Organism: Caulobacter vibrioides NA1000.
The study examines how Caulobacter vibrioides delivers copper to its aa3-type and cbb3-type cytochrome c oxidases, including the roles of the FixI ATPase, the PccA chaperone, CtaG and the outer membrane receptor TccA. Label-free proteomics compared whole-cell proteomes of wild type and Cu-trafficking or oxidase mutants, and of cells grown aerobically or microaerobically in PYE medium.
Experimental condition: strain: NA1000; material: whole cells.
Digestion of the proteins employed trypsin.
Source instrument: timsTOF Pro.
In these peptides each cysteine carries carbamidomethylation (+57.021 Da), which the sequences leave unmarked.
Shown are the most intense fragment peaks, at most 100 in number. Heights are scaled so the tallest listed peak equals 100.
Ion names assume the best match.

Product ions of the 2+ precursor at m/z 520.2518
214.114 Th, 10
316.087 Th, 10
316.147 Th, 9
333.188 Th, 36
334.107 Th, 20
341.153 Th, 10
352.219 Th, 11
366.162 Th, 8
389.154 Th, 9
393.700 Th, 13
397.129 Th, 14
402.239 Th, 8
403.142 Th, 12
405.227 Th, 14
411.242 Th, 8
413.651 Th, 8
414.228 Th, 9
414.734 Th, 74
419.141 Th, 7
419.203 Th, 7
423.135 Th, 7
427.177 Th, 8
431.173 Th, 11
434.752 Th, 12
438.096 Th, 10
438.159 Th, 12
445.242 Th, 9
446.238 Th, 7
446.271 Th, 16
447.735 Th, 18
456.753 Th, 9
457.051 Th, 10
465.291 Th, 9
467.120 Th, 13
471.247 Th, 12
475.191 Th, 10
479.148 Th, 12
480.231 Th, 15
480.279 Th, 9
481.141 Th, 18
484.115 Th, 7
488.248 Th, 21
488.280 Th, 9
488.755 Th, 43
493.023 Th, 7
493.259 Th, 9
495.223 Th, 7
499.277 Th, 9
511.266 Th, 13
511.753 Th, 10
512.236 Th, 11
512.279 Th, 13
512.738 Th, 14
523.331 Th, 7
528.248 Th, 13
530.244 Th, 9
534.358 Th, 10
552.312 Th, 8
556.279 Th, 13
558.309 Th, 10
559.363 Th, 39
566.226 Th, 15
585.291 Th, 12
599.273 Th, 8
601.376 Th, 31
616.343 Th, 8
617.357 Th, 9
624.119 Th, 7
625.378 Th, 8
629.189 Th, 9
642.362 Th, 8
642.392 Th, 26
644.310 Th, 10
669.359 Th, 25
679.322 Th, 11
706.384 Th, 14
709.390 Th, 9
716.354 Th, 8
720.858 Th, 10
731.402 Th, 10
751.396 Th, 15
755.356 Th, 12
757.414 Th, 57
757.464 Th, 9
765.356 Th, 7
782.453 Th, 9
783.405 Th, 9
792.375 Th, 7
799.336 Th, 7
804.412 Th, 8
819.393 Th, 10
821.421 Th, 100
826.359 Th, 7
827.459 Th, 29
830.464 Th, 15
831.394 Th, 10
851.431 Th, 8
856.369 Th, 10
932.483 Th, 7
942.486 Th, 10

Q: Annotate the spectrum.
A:
333.188 y3 +TGR
446.271 y4 +L
559.363 y5 +I
706.384 y6 +M[+15.9949]
821.421 y7 +D
334.107 b3 +AM[+15.9949]D
481.141 b4 +M[+15.9949]
642.392 y6-CH4SO
757.414 y7-CH4SO
488.248 precursor-CH4SO++

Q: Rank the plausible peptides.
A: AM[+15.9949]DM[+15.9949]ILTGR (prob. 99%)

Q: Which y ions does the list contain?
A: y3, y4, y5, y6 and y7.

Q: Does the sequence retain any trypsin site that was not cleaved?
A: No.

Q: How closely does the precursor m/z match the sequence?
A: The calculated value is m/z 520.2492, and the resulting error is +5.0 ppm.

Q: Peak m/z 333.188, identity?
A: The peak at m/z 333.188 comes from y3, that is, the last 3 residues (TGR), charge 1+.